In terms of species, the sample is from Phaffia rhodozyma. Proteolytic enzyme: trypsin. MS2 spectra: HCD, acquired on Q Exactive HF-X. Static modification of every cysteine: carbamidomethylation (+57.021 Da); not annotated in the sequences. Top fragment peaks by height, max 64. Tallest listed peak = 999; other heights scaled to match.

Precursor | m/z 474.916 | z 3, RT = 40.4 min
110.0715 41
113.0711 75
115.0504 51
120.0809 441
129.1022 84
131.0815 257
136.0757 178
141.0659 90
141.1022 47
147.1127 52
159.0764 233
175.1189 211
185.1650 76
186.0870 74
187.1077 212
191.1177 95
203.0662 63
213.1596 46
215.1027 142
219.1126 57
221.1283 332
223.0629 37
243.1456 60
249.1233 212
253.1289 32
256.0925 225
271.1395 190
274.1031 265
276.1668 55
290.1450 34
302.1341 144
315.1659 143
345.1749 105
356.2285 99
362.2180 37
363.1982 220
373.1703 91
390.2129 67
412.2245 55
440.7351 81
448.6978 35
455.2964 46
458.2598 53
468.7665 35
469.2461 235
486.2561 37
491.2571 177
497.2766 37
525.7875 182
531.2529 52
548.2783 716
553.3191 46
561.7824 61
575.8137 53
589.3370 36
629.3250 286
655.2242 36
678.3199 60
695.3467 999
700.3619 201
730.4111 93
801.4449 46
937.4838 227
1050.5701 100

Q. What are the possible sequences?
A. ASDVLK[GG]FGQSTR, 99%

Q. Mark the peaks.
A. 695.35: y6, 548.28: y5, 120.08: imm(F), 274.10: b3, 131.08: a2, 469.25: y7++, 159.08: b2, 937.48: y7, 256.09: b3-H2O, 363.20: y3, 187.11: int. DV-CO, 175.12: y1, 525.79: y8++, 491.26: y4, 302.13: int. SDV, 215.10: int. DV, 345.17: a4, 1050.57: y8, 356.23: int. LK[GG], 373.17: b4, 141.07: b2-H2O, 185.17: int. VL-CO, 186.09: int. GQ, 390.21: int. K[GG]F, 203.07: int. SD, 678.32: y6-NH3, 276.17: y2, 458.26: a5, 531.25: y5-NH3, 455.30: int. VLK[GG], 213.16: int. VL, 362.22: int. K[GG]F-CO, 486.26: b5

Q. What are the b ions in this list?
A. b2, b3, b4 and b5.

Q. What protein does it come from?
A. Transcriptional regulator SNIP1, contains FHA domain (A0A0F7SWK2), residues 238 to 249.

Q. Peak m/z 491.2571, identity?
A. m/z 491.2571 represents y4, namely the last 4 residues (QSTR), charge 1+.